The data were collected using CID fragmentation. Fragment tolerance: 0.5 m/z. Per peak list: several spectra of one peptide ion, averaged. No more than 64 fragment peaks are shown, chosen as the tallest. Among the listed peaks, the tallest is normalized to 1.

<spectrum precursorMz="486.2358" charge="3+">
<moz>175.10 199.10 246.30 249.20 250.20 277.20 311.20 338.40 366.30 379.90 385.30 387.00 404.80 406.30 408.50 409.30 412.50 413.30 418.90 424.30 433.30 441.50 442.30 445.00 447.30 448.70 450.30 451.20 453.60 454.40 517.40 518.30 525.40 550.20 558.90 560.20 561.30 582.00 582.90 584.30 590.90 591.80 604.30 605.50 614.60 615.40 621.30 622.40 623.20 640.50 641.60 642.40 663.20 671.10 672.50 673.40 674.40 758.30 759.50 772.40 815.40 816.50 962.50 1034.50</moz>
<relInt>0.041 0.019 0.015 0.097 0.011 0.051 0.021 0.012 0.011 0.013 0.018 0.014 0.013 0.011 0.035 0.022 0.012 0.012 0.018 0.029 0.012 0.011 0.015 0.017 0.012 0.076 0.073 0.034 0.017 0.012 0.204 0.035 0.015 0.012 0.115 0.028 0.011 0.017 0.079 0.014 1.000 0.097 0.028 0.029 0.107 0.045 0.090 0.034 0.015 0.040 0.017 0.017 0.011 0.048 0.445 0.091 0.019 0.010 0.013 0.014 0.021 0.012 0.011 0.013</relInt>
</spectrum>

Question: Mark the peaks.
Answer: 621.30 y_5 | 311.20 y_5(2+) | 815.40 y_7 | 408.50 y_7(2+) | 517.40 y_9(2+) | 590.90 y_10(2+) | 672.50 y_11(2+) | 448.70 y_11(3+) | 277.20 b_2 | 424.30 b_3 | 604.30 y_5-NH3 | 249.20 a_2 | 622.40 y_5 M+1 | 816.50 y_7 M+1

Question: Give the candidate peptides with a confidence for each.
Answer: {"IYM[Oxidation]AFGHPDYVK": "firm, 99%"}

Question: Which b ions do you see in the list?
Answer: b2 and b3.

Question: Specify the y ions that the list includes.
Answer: y5, y7, y9, y10 and y11.

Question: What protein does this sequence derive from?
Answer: DNA-binding transcriptional repressor YiaJ (yiaJ, P37671), residues 162 to 173.

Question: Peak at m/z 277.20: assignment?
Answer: Peak m/z 277.20 -> b_2: the first 2 residues (IY), charge 1+.